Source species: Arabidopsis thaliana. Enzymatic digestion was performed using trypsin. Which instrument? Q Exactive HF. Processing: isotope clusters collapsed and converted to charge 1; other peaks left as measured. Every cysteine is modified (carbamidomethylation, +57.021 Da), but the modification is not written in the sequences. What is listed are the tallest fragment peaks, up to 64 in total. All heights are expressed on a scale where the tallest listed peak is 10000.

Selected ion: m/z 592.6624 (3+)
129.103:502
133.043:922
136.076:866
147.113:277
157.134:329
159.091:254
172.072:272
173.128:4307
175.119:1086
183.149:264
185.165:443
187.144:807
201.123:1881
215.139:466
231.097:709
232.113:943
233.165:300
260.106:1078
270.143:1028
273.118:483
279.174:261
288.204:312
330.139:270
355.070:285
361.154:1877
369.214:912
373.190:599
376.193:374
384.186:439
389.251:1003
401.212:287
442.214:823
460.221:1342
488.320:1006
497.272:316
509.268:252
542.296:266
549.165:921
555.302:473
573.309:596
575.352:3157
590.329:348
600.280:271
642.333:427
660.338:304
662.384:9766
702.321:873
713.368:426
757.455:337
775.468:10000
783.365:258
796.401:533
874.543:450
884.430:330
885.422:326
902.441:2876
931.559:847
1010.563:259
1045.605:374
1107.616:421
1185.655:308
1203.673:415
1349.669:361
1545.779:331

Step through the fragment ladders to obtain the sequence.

The precursor at m/z 592.6624 with charge 3+ has a neutral mass of 1774.965 Da.

Reading from the C-terminal end, the y series starts at water plus a proton (19.018):
y1 175.119: +156.101 = R
y2 288.204: +113.085 = L/I
y3 389.251: +101.047 = T
y4 488.320: +99.069 = V
y5 575.352: +87.032 = S
y6 662.384: +87.032 = S
y7 775.468: +113.084 = L/I
y8 874.543: +99.075 = V
y9 931.559: +57.016 = G
y10 1045.605: +114.046 = N
y12 1203.673: +158.068 = perhaps A + S, or G + T (order unknown)
Taking the last y ion from MH+ leaves 572.30 = an unresolved gap

b series, read from the N-terminus, starting from a proton (1.007):
b2 201.123: +200.116 = perhaps L/I + S, or T + V (order unknown)
b3 361.154: +160.031 = C(+57.02)
b4 460.221: +99.067 = V
b5 573.309: +113.088 = L/I
b6 660.338: +87.029 = S
b? 902.441: +242.103 = perhaps N + Q (order unknown)

The complement of y 1045.605 lies 71.04 from b 660.338: A

That gives {200.116}CVLSANGVLSSVTLR; these steps do not settle the rest. I and L are not distinguished.

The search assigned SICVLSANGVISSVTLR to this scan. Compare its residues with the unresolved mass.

Gap 200.116 -> SI (200.116)
Whole peptide: calculated 1774.961 Da, measured 1774.965.

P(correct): 99%
Peaks accounted for:
175.119	y_1
288.204	y_2
389.251	y_3
488.320	y_4
575.352	y_5
662.384	y_6
775.468	y_7
874.543	y_8
931.559	y_9
1045.605	y_10
1203.673	y_12
201.123	b_2
361.154	b_3
460.221	b_4
573.309	b_5
660.338	b_6
902.441	b_9
279.174	y_5-H2O 2+
757.455	y_7-H2O
1185.655	y_12-H2O
442.214	b_4-H2O
555.302	b_5-H2O
642.333	b_6-H2O
713.368	b_7-H2O
884.430	b_9-H2O
885.422	b_9-NH3
173.128	a_2
172.072	int NG
187.144	int TL-CO
215.139	int TL
232.113	int CV-CO
260.106	int CV
273.118	int SAN
330.139	int SANG
373.190	int ICV
133.043	imm(C(cam))